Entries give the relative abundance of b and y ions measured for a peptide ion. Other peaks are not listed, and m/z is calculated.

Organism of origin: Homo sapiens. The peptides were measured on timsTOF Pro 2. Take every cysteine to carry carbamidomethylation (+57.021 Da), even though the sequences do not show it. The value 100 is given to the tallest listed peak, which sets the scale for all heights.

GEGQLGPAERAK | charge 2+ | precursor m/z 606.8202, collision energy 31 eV
m/z:372.151 ab:100 id:b4
m/z:485.235 ab:34 id:b5
m/z:503.294 ab:31 id:y4
m/z:542.257 ab:58 id:b6
m/z:574.331 ab:33 id:y5
m/z:671.383 ab:50 id:y6
m/z:710.347 ab:30 id:b8
m/z:728.405 ab:71 id:y7
m/z:839.389 ab:20 id:b9
m/z:841.489 ab:50 id:y8
m/z:969.548 ab:28 id:y9
m/z:995.490 ab:14 id:b10
m/z:1026.569 ab:23 id:y10
m/z:1066.528 ab:34 id:b11

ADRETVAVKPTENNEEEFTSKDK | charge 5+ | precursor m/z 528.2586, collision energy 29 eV
m/z:262.140 ab:37 id:y2
m/z:287.135 ab:7 id:b5++
m/z:289.661 ab:58 id:y5++
m/z:363.195 ab:40 id:y6++
m/z:390.235 ab:30 id:y3
m/z:472.215 ab:24 id:b4
m/z:477.267 ab:75 id:y4
m/z:492.238 ab:36 id:y8++
m/z:556.759 ab:42 id:y9++
m/z:573.263 ab:100 id:b5
m/z:578.314 ab:38 id:y5
m/z:613.780 ab:27 id:y10++
m/z:649.341 ab:35 id:b12++
m/z:670.802 ab:34 id:y11++
m/z:672.331 ab:47 id:b6
m/z:706.362 ab:27 id:b13++
m/z:725.383 ab:38 id:y6
m/z:743.368 ab:28 id:b7
m/z:763.384 ab:26 id:b14++
m/z:785.847 ab:31 id:y13++
m/z:834.373 ab:30 id:y14++
m/z:842.437 ab:58 id:b8
m/z:854.425 ab:34 id:y7
m/z:956.948 ab:28 id:b17++
m/z:970.532 ab:14 id:b9
m/z:983.468 ab:25 id:y8
m/z:983.474 ab:35 id:y17++
m/z:1112.511 ab:17 id:y9

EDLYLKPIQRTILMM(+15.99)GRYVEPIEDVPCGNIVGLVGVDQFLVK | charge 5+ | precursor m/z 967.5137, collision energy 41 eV
m/z:245.077 ab:75 id:b2
m/z:358.161 ab:57 id:b3
m/z:502.792 ab:100 id:y9++
m/z:521.224 ab:37 id:b4
m/z:559.334 ab:59 id:y10++
m/z:587.845 ab:91 id:y11++
m/z:634.308 ab:33 id:b5
m/z:637.379 ab:73 id:y12++
m/z:693.921 ab:55 id:y13++
m/z:749.419 ab:33 id:y6
m/z:848.488 ab:41 id:y7
m/z:859.469 ab:46 id:y16++
m/z:905.509 ab:91 id:y8
m/z:907.995 ab:87 id:y17++
m/z:931.499 ab:25 id:b15++
m/z:1004.578 ab:25 id:y9
m/z:1015.043 ab:49 id:y19++
m/z:1117.662 ab:31 id:y10
m/z:1119.592 ab:39 id:b18++
m/z:1174.683 ab:99 id:y11
m/z:1184.633 ab:6 id:y22++
m/z:1273.751 ab:34 id:y12
m/z:1338.716 ab:56 id:b22++
m/z:1403.238 ab:55 id:b23++
m/z:1460.751 ab:53 id:b24++
m/z:1510.285 ab:18 id:b25++

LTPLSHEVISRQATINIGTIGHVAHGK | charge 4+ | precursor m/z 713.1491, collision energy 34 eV
m/z:215.139 ab:25 id:b2
m/z:312.192 ab:27 id:b3
m/z:324.682 ab:30 id:y6++
m/z:341.193 ab:27 id:y3
m/z:353.193 ab:51 id:y7++
m/z:409.735 ab:21 id:y8++
m/z:412.230 ab:16 id:y4
m/z:425.276 ab:15 id:b4
m/z:460.259 ab:66 id:y9++
m/z:488.770 ab:20 id:y10++
m/z:511.299 ab:41 id:y5
m/z:512.308 ab:14 id:b5
m/z:539.301 ab:25 id:b10++
m/z:545.312 ab:49 id:y11++
m/z:602.333 ab:21 id:y12++
m/z:648.358 ab:43 id:y6
m/z:649.367 ab:36 id:b6
m/z:705.379 ab:100 id:y7
m/z:709.399 ab:70 id:y14++
m/z:716.899 ab:47 id:b13++
m/z:767.423 ab:34 id:b14++
m/z:778.409 ab:23 id:b7
m/z:818.463 ab:19 id:y8
m/z:823.965 ab:19 id:b15++
m/z:877.478 ab:21 id:b8
m/z:880.986 ab:42 id:b16++
m/z:886.998 ab:2 id:y17++
m/z:919.511 ab:51 id:y9
m/z:930.514 ab:43 id:y18++
m/z:937.528 ab:24 id:b17++
m/z:966.039 ab:16 id:b18++
m/z:976.532 ab:76 id:y10
m/z:987.056 ab:16 id:y19++
m/z:990.562 ab:14 id:b9
m/z:1016.563 ab:25 id:b19++
m/z:1036.590 ab:19 id:y20++
m/z:1077.594 ab:14 id:b10
m/z:1089.616 ab:20 id:y11
m/z:1101.111 ab:30 id:y21++
m/z:1101.616 ab:23 id:b21++
m/z:1170.145 ab:21 id:b22++
m/z:1203.659 ab:15 id:y12
m/z:1213.157 ab:28 id:y23++
m/z:1255.198 ab:14 id:b24++
m/z:1316.743 ab:2 id:y13
m/z:1417.791 ab:3 id:y14

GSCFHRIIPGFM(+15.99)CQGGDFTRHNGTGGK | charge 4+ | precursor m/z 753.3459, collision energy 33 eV
m/z:373.164 ab:91 id:b6++
m/z:429.706 ab:86 id:b7++
m/z:464.241 ab:82 id:y9++
m/z:486.248 ab:34 id:b8++
m/z:534.774 ab:44 id:b9++
m/z:537.776 ab:67 id:y10++
m/z:563.285 ab:80 id:b10++
m/z:589.219 ab:47 id:b5
m/z:652.311 ab:63 id:y13++
m/z:710.337 ab:62 id:b12++
m/z:745.320 ab:34 id:b6
m/z:796.355 ab:71 id:y15++
m/z:858.404 ab:60 id:b7
m/z:927.476 ab:32 id:y9
m/z:968.916 ab:47 id:b17++
m/z:971.488 ab:37 id:b8
m/z:971.918 ab:48 id:y18++
m/z:1020.444 ab:100 id:y19++
m/z:1272.631 ab:55 id:b11
m/z:1303.614 ab:23 id:y13

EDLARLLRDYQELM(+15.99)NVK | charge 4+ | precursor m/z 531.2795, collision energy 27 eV
m/z:293.153 ab:51 id:b5++
m/z:360.224 ab:25 id:y3
m/z:507.260 ab:70 id:y4
m/z:620.344 ab:49 id:y5
m/z:623.333 ab:100 id:b10++
m/z:687.362 ab:80 id:b11++
m/z:749.386 ab:11 id:y6
m/z:751.884 ab:64 id:b12++

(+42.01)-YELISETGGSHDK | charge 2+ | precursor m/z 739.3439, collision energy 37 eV
m/z:399.199 ab:45 id:y3
m/z:448.208 ab:46 id:b3
m/z:486.231 ab:57 id:y4
m/z:600.274 ab:84 id:y6
m/z:701.321 ab:56 id:y7
m/z:830.364 ab:61 id:y8
m/z:878.414 ab:26 id:b7
m/z:917.396 ab:100 id:y9
m/z:992.457 ab:41 id:b9
m/z:1030.480 ab:93 id:y10
m/z:1143.564 ab:76 id:y11
m/z:1216.548 ab:52 id:b11
m/z:1272.607 ab:39 id:y12

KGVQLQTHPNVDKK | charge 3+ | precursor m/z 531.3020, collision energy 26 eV
m/z:275.208 ab:44 id:y2
m/z:350.703 ab:70 id:y6++
m/z:446.754 ab:44 id:b8++
m/z:526.335 ab:51 id:b5
m/z:533.786 ab:11 id:y9++
m/z:552.301 ab:85 id:b10++
m/z:590.328 ab:51 id:y10++
m/z:603.346 ab:46 id:y5
m/z:654.357 ab:68 id:y11++
m/z:659.349 ab:100 id:b12++
m/z:700.399 ab:43 id:y6
m/z:703.891 ab:48 id:y12++
m/z:723.397 ab:45 id:b13++
m/z:732.402 ab:53 id:y13++
m/z:755.441 ab:30 id:b7
m/z:837.458 ab:44 id:y7
m/z:892.500 ab:46 id:b8
m/z:1317.691 ab:22 id:b12

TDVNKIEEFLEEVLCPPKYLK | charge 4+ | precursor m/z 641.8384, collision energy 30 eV
m/z:423.260 ab:25 id:y3
m/z:453.249 ab:100 id:y7++
m/z:465.232 ab:55 id:b8++
m/z:538.767 ab:50 id:b9++
m/z:558.288 ab:32 id:b5
m/z:559.326 ab:10 id:y9++
m/z:623.847 ab:78 id:y10++
m/z:648.408 ab:53 id:y5
m/z:671.372 ab:35 id:b6
m/z:688.368 ab:83 id:y11++
m/z:724.351 ab:23 id:b12++
m/z:744.910 ab:67 id:y12++
m/z:745.461 ab:58 id:y6
m/z:800.415 ab:57 id:b7
m/z:905.491 ab:67 id:y7
m/z:929.457 ab:68 id:b8
m/z:1004.029 ab:42 id:y16++
m/z:1018.575 ab:33 id:y8
m/z:1076.526 ab:76 id:b9
m/z:1447.695 ab:33 id:b12